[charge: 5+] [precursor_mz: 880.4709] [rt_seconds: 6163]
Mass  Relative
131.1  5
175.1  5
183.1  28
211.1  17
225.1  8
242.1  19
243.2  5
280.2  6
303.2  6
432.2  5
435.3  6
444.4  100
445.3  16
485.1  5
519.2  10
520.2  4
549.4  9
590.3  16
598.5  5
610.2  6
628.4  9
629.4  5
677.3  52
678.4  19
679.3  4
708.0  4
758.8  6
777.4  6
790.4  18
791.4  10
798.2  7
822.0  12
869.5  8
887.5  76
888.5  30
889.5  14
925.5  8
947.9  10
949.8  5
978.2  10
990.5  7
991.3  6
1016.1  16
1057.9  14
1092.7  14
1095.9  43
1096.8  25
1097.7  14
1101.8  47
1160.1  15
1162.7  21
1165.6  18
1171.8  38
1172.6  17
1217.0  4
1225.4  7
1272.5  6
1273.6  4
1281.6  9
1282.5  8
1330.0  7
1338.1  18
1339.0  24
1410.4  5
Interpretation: LQENLQQLQHSTNQLAKETNELLKELGSLPLPLSASEQR (prob. 99%)
Modifications: none | Formula: C189H317N55O65 | Theoretical neutral mass: 4397.3191 Da | Precursor error: -0.2 ppm | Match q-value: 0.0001 | Measured neutral mass: 4397.318 Da
Peak identities:
175.1,y1
225.1,b2-17
242.1,b2
303.2,y2
432.2,y3
444.4,y8^2
485.1,b4
519.2,y4
520.2,y4 13C
549.4,y10^2
590.3,y5
598.5,b5
677.3,y6
678.4,y6 13C
790.4,y7
791.4,y7 13C
869.5,y8-18 or y24-18^3
887.5,y8
978.2,b25^3
1101.8,b29^3 or y30^3
1160.1,b20^2
1171.8,b31^3
1281.6,b22^2
1338.1,b23^2

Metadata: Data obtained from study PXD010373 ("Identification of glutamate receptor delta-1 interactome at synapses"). Organism: Mus musculus. The study maps proteins that bind the glutamate receptor delta-1 (GluD1) at developing synapses, to explain how it organises inhibitory synapses. GluD1 was immunoprecipitated from synaptic membrane fractions of postnatal day 15 mouse brains in three independent replicates, each compared with a control pull-down using total rabbit IgG. Recorded for this sample: strain: Swiss; material: brain synaptic membrane fraction; time: postnatal day 15; extract: immunoprecipitation, on-bead tryptic digest. enzyme=trypsin. Spectra were recorded on Orbitrap Fusion Lumos using HCD fragmentation. Fragment m/z values are accurate only to about 0.5.